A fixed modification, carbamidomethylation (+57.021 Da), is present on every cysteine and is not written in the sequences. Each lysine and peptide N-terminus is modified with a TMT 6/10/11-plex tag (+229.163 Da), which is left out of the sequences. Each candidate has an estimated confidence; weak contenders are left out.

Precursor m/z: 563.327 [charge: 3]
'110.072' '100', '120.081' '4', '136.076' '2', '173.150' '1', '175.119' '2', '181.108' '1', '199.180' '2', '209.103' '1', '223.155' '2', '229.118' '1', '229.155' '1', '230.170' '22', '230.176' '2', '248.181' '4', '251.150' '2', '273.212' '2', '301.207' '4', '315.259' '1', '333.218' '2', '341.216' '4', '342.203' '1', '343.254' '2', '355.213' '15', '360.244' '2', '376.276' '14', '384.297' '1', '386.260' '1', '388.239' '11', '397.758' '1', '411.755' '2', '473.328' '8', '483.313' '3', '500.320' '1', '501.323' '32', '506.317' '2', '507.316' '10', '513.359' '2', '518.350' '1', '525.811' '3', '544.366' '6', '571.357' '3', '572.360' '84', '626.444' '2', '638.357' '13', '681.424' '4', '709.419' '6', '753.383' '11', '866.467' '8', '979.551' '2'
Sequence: ASLAHLLDMMK
Posterior probability: 99%
Calculated monoisotopic mass: 1686.9567 Da
Intensity explained: 90%
Bond coverage: 10 of 10
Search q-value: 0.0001
Protein: Inositol 1,4,5-trisphosphate-gated calcium channel ITPR3 (ITPR3, Q14573)
Position in protein: 1340-1350
Measured neutral mass: 1686.959 Da
Stretches of unproven order: none
Peak identities: 376.276 y1 +K; 507.316 y2 +M; 638.357 y3 +M; 753.383 y4 +D; 866.467 y5 +L; 979.551 y6 +L; 301.207 b1 +A; 388.239 b2 +S; 501.323 b3 +L; 572.360 b4 +A; 709.419 b5 +H; 355.213 b5++; 411.755 b6++ +L; 525.811 b8++ +LD; 483.313 b3-H2O; 273.212 a1; 360.244 a2; 473.328 a3; 544.366 a4; 681.424 a5; 181.108 int(AH-CO); 209.103 int(AH); 223.155 int(HL-CO); 229.118 int(LD); 251.150 int(HL); 342.203 int(LLD); 110.072 imm. H; 230.170 tag ion

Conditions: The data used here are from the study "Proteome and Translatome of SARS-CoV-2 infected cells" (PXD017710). This one is from Homo sapiens. Conditions of this sample: run type: fraction series; material: cells; fraction: 8. The proteins had been digested by trypsin. Run on Q Exactive HF, fragmented with HCD.